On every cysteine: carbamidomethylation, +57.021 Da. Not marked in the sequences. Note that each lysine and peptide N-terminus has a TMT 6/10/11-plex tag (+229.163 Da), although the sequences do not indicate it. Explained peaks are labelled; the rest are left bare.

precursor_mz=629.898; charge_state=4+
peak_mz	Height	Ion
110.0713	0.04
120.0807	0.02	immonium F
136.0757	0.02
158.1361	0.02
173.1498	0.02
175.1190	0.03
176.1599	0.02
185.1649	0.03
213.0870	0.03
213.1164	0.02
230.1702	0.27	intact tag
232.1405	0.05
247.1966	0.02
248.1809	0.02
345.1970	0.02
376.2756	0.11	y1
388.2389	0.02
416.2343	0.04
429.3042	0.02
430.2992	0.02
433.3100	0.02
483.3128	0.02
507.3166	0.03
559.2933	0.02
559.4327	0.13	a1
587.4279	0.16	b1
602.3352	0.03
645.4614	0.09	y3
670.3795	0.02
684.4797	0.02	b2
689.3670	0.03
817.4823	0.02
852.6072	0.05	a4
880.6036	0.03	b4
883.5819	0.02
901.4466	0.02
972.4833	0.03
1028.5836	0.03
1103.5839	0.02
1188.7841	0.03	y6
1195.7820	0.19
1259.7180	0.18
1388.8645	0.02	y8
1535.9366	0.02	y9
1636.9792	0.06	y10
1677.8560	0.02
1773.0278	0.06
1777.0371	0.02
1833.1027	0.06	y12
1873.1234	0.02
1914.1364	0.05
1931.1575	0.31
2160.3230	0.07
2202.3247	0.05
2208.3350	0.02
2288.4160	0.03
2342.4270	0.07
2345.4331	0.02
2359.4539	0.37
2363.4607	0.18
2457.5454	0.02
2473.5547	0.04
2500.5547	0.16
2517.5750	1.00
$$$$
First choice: KPPVTFAEKGELRK (prob. 99%)
Modifications: only the fixed ones | Share of listed intensity explained: 23% | Bond coverage: 8 of 13 | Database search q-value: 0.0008 | Protein's organism: Homo sapiens | Measured neutral mass: 2515.563 Da

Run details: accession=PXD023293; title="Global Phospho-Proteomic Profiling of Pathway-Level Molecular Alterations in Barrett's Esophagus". The sample derives from Homo sapiens. Conditions of this sample: material: esophageal biopsy; multiplexed: Barrett's esophagus, paired adjacent normal and non-Barrett's control biopsies. The protease used was trypsin. The measurements were made on Q Exactive HF-X. Where isotope peaks gave a fragment's charge, it was converted to its singly charged m/z.